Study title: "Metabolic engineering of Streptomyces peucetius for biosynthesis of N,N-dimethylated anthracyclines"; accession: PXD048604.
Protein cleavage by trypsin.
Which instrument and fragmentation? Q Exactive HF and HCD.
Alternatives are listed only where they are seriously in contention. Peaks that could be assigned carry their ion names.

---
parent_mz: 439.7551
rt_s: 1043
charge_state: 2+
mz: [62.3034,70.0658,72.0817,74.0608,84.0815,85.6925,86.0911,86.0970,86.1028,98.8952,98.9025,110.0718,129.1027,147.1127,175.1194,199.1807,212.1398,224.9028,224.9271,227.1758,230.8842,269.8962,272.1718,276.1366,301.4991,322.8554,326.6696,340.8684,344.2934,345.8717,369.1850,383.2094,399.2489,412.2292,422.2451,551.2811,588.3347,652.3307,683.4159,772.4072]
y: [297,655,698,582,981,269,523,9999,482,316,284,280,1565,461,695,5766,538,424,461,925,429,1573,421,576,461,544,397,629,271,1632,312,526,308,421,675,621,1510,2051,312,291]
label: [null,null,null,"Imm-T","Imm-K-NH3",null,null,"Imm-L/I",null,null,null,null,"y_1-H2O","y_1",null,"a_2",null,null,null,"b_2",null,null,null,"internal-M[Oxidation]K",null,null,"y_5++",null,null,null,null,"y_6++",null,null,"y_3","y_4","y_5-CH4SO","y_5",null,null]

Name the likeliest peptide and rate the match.
LLTEM[Oxidation]KK
Probability correct: 0.99

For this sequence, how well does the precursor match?
The mass error is +1.5 ppm, as the calculated m/z is 439.7544.

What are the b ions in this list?
b2.